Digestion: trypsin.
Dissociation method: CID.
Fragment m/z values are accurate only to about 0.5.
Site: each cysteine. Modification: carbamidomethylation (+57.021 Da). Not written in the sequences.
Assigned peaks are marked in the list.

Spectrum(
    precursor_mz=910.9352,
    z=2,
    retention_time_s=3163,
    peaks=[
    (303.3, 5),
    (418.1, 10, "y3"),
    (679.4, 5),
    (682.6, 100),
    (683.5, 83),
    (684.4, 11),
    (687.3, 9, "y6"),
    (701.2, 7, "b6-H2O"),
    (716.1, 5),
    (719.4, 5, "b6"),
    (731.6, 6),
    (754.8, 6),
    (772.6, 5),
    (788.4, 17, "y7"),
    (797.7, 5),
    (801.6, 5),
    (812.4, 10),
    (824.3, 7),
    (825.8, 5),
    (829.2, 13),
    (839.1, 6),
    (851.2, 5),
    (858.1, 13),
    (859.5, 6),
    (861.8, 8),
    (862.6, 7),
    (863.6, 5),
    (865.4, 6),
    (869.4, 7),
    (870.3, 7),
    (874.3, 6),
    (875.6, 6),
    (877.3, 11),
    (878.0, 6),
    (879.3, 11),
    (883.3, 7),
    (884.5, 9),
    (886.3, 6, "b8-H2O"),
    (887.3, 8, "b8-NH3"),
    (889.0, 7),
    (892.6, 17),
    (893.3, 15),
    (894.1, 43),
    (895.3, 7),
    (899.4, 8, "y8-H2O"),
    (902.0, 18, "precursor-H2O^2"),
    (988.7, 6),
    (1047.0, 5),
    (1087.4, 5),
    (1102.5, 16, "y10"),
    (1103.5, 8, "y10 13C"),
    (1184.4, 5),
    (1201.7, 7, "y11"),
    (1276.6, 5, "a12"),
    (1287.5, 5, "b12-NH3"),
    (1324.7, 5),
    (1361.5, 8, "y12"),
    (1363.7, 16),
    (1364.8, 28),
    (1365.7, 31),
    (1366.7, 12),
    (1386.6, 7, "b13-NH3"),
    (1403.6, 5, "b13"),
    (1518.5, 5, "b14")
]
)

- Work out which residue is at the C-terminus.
  Arginine (R)

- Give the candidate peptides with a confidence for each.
  INMTCVNAETGLVDQR
P(correct): 0.99

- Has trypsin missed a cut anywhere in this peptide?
  None present.

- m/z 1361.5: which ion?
  m/z 1361.5 is identified as y12, representing the last 12 residues (CVNAETGLVDQR), charge 1+.

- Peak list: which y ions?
  y3, y6, y7, y10, y11 and y12.

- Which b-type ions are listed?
  b6, b13 and b14.